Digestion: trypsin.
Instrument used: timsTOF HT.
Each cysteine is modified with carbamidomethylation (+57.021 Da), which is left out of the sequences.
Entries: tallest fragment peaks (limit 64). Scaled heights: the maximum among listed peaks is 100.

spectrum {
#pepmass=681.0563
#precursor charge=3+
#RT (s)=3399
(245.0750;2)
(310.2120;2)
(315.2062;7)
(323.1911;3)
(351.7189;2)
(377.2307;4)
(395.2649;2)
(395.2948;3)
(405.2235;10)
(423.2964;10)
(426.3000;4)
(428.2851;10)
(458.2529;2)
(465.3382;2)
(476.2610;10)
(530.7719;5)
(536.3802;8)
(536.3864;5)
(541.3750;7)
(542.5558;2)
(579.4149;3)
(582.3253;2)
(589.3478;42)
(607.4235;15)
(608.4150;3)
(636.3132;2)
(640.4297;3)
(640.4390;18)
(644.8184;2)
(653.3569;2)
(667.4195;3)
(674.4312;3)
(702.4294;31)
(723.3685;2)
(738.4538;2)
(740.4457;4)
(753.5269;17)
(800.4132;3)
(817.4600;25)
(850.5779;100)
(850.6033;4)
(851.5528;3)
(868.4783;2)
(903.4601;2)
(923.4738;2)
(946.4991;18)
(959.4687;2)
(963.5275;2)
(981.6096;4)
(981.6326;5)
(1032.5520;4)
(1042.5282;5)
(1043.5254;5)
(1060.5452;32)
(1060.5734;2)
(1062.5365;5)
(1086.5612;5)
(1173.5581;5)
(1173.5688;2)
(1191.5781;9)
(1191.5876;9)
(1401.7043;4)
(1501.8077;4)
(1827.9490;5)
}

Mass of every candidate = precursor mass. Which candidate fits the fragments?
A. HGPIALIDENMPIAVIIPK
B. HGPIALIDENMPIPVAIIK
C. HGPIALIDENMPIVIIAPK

The peptide is HGPIALIDENMPIVIIAPK (C).

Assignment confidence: confident
Peaks accounted for: y3 = 315.2062 | y4 = 428.2851 | y5 = 541.3750 | y6 = 640.4390 | y7 = 753.5269 | y8 = 850.5779 | y9 = 981.6096 | b4 = 405.2235 | b5 = 476.2610 | b6 = 589.3478 | b7 = 702.4294 | b7++ = 351.7189 | b8 = 817.4600 | b9 = 946.4991 | b10 = 1060.5452 | b10++ = 530.7719 | b11 = 1191.5781 | b12++ = 644.8184 | b13 = 1401.7043 | b5-H2O = 458.2529 | b10-H2O = 1042.5282 | b10-NH3 = 1043.5254 | b11-H2O = 1173.5688 | b12-NH3++ = 636.3132 | a4 = 377.2307 | a7 = 674.4312 | a10 = 1032.5520 | int(DE) = 245.0750 | int(PIV) = 310.2120 | int(PIAL) = 395.2649 | int(PIVI) = 423.2964 | int(PIVII) = 536.3802